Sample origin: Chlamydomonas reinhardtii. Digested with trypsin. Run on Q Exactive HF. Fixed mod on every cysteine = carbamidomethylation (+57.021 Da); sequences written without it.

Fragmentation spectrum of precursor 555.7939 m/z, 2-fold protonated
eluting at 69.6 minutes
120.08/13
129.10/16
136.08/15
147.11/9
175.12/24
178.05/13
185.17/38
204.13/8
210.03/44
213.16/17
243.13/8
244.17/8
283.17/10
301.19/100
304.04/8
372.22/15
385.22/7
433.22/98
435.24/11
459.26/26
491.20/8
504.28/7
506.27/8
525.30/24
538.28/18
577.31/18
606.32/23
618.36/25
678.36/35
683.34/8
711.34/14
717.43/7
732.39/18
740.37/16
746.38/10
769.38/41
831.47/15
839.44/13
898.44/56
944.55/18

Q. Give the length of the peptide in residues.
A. It contains 10 residues.

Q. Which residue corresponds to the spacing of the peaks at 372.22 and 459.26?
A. Observed 87.04, residue mass 87.03, matched to serine (S).

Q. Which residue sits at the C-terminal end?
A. That is lysine (K).

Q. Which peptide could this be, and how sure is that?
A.
1. VLEYFSAPGK | 99%

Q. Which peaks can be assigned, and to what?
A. Imm-F = 120.08; y1-H2O = 129.10; Imm-Y = 136.08; y1 = 147.11; a2 = 185.17; y2 = 204.13; b2 = 213.16; internal LE = 243.13; y3 = 301.19; y4 = 372.22; y5 = 459.26; y6 = 606.32; y7 = 769.38; y8 = 898.44
Looks chimeric with: CCITAAPYR (2+, m/z 556.25): y1 = 175.12; y3 = 435.24; y4 = 506.27; y5 = 577.31; y6 = 678.36